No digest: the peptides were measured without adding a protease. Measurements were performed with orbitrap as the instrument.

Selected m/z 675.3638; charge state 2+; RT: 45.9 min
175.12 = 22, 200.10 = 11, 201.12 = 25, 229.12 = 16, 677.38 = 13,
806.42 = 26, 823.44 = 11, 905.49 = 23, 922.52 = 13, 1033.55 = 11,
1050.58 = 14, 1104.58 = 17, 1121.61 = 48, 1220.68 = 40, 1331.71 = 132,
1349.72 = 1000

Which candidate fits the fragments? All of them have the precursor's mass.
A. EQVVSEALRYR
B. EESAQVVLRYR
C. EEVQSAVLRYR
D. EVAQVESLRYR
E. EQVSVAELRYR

Answer: D

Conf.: very strong, 99%
Fragment matches: y1 (175.12); y6 (823.44); y7 (922.52); y8 (1050.58); y9 (1121.61); y10 (1220.68); b2 (229.12); y5-NH3 (677.38); y6-NH3 (806.42); y7-NH3 (905.49); y8-NH3 (1033.55); y9-NH3 (1104.58); a2 (201.12); precursor (1349.72)